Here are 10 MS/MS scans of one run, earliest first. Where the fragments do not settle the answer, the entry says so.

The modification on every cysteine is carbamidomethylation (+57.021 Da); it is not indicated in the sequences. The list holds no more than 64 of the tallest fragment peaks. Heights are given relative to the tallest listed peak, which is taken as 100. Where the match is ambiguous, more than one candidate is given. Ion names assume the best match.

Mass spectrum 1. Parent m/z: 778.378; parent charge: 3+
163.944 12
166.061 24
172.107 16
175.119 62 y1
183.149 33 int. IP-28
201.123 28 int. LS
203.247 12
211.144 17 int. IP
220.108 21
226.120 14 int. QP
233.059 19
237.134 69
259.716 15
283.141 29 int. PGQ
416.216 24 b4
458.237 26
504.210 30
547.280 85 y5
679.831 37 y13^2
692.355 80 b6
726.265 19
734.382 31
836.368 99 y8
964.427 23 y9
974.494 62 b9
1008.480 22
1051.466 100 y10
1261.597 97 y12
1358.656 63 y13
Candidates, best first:
- TGKEYIPGQPPLSQSSDSSPTR selected as M+1 | strong
PTMs: none
Bond coverage: 9 of 21
Measured neutral mass: 2332.112 Da (M+1 peak)
Residues the ladder does not order: T1-E4, Y5-I6, P7-Q9, P11-L12, S15-D17, S18-T21

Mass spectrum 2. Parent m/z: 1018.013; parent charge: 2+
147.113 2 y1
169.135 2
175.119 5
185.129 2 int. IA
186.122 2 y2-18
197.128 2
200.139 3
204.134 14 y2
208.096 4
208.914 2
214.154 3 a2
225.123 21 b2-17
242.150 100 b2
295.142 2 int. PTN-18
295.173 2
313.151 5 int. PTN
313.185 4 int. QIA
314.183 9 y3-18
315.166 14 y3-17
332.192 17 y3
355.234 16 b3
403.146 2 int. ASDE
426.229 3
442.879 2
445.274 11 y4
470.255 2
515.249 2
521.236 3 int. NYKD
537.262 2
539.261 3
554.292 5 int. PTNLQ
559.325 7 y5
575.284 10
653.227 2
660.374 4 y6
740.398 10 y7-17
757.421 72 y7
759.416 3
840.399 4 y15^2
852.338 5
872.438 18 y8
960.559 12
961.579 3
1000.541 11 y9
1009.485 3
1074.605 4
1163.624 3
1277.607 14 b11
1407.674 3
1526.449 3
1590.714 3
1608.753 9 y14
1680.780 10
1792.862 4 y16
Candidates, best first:
- LQIASDENYKDPTNLQGK selected as M+1 | strong
PTMs: none
Bond coverage: 12 of 17
Measured neutral mass: 2034.011 Da (M+1 peak)
Residues the ladder does not order: L1-Q2, S5-Y9

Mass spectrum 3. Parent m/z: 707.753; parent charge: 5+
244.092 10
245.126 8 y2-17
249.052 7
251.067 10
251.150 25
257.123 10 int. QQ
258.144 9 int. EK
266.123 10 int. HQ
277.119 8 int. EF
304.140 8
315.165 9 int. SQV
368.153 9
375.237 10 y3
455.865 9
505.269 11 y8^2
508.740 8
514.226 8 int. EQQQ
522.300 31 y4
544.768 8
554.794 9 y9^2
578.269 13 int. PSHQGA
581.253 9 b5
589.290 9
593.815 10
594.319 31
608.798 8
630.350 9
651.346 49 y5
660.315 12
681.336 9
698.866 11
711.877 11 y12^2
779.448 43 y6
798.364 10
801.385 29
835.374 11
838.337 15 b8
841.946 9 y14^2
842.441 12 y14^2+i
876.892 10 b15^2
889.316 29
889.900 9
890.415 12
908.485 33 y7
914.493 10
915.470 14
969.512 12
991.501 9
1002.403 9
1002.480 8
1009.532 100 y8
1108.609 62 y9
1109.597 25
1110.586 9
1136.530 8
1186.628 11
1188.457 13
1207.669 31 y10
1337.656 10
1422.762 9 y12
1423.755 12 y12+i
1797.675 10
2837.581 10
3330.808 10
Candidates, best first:
- MPSHQGAEQQQQQHHVFISQVVTEKEFLSR selected as M+1 | strong
PTMs: none
Bond coverage: 13 of 29
Measured neutral mass: 3533.729 Da (M+1 peak)
Residues the ladder does not order: M1-Q5, G6-E8, Q9-H15, F17-I18, S19-Q20, L28-R30

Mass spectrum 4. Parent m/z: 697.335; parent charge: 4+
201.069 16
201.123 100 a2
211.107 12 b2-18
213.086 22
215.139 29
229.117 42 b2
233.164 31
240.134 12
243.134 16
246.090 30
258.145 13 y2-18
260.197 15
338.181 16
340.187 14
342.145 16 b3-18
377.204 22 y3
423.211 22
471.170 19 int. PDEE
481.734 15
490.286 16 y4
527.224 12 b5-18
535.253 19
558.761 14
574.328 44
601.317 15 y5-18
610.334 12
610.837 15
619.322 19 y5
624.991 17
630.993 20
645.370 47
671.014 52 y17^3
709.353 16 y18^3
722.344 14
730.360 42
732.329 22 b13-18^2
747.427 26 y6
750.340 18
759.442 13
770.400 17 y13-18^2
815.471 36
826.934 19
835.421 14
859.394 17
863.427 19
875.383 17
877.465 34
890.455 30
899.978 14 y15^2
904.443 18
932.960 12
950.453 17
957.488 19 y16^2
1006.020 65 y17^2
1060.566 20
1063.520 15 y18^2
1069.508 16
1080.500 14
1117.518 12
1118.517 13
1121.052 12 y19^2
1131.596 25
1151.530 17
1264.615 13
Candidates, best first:
- EVMNADDPDLQRPDEEAIKEITEK selected as M+1 | strong
PTMs: none
Bond coverage: 10 of 23
Measured neutral mass: 2785.311 Da (M+1 peak)
Residues the ladder does not order: E1-V2, M3-A5, L10-I18, T22-K24

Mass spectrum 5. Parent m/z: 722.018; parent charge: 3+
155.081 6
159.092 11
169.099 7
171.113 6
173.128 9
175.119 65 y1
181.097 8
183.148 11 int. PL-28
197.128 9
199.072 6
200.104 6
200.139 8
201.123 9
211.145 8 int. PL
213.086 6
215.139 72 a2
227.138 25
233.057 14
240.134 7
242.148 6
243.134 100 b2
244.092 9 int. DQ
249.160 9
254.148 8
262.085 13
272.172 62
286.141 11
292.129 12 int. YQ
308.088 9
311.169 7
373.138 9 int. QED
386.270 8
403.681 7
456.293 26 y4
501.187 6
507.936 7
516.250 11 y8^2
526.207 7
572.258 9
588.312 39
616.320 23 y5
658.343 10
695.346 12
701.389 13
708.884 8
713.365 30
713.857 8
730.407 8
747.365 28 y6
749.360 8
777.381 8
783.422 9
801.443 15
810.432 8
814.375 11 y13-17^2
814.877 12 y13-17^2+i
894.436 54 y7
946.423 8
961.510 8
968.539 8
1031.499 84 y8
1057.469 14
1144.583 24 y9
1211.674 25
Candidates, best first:
- LEIYQEDQIHFMCPLAR selected as M+1 | strong
PTMs: only the fixed ones
Bond coverage: 8 of 16
Measured neutral mass: 2163.032 Da (M+1 peak)
Residues the ladder does not order: L1-E2, I3-Q8, P14-A16

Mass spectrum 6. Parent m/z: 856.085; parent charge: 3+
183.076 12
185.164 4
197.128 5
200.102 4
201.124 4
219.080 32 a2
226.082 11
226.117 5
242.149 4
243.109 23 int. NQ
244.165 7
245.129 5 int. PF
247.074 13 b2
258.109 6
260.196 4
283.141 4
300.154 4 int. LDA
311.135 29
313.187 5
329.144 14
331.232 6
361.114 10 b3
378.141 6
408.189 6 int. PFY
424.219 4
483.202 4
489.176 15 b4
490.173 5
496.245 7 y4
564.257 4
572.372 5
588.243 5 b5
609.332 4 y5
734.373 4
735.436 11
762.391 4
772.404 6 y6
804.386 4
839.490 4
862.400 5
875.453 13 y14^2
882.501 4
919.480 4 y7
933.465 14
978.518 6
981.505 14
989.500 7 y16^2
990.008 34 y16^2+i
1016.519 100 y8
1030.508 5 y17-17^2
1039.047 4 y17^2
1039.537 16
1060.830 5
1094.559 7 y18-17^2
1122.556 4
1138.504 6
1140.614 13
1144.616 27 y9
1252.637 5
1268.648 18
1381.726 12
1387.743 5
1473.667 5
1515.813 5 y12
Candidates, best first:
- DMNQVLDAYENKKPFYLYTGR selected as M+1 | moderate
- DMNQVLDAYEN(deam)KKPFYLYTGR | very weak
Measured neutral mass: 2565.233 Da (M+1 peak)

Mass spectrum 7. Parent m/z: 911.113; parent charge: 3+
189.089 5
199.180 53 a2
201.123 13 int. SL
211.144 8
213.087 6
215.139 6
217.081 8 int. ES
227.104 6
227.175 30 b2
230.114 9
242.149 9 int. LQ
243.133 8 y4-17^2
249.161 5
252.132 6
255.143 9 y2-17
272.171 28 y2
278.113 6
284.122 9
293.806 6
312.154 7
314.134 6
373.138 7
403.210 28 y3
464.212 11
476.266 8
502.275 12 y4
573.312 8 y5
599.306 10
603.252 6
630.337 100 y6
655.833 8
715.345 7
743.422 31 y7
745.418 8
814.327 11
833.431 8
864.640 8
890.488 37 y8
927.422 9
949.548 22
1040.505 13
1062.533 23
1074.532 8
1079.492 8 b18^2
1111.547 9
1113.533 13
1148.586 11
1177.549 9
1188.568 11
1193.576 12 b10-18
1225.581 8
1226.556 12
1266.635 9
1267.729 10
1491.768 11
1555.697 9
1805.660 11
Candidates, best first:
- LLESLQENHFQEDEQFLGAVMPR selected as M+1 | strong
PTMs: none
Bond coverage: 8 of 22
Measured neutral mass: 2730.317 Da (M+1 peak)
Residues the ladder does not order: E3-Q15, P22-R23

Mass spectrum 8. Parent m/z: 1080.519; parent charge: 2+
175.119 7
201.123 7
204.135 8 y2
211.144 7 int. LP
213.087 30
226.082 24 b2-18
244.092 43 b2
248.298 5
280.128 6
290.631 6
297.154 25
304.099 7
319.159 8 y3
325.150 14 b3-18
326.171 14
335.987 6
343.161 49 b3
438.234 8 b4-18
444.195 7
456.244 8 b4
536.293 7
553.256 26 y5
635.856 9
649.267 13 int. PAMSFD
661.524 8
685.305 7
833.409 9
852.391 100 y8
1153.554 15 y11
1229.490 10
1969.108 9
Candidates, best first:
- ENVIFFQQGMLPAMSFDGK selected as M+1 | strong
PTMs: none
Bond coverage: 8 of 18
Measured neutral mass: 2159.023 Da (M+1 peak)
Residues the ladder does not order: E1-N2, F5-Q8, G9-L11, P12-M14, S15-F16, G18-K19

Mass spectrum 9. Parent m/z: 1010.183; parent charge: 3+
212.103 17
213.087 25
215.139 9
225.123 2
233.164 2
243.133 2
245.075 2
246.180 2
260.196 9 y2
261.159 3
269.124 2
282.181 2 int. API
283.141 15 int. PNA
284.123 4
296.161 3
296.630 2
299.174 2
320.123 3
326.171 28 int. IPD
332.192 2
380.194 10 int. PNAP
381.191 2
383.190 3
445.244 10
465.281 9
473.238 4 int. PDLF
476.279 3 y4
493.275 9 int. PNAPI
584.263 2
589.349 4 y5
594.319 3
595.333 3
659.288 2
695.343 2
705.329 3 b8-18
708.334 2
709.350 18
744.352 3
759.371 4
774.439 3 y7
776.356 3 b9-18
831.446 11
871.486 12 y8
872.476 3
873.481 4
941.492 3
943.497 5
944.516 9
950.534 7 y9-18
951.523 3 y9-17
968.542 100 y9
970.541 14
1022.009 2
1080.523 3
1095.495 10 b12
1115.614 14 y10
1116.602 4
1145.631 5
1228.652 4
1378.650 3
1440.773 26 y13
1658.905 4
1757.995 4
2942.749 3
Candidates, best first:
- TSSGGSFVASDVPNAPIPDLFPPGQITDLK selected as M+1 | strong
PTMs: none
Bond coverage: 9 of 29
Measured neutral mass: 3027.527 Da (M+1 peak)
Residues the ladder does not order: T1-V12, P13-I17, P18-L20, G24-Q25, T27-D28, L29-K30

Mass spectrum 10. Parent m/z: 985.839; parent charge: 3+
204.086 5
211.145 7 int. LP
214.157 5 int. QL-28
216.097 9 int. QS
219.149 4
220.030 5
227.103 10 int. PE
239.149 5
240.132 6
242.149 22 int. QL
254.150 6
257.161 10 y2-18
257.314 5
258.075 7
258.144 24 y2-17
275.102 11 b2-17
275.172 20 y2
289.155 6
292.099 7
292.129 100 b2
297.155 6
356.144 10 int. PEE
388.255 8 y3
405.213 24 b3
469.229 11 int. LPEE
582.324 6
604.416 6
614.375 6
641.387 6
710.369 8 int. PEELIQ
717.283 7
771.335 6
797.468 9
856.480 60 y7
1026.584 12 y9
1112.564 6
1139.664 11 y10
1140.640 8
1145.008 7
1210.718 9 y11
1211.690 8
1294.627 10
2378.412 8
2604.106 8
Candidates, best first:
- YQLQSQENFEAFMKAIGLPEELIQK selected as M+1 | strong
PTMs: none
Bond coverage: 8 of 24
Measured neutral mass: 2954.495 Da (M+1 peak)
Residues the ladder does not order: Y1-Q2, Q4-K14, G17-L18, P19-L22, Q24-K25

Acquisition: Sample source (organism): Homo sapiens. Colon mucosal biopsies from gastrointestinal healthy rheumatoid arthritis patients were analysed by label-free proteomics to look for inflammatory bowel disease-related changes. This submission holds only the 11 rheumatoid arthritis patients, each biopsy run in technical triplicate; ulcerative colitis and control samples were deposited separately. Protease used: trypsin. Fragmentation was carried out by HCD.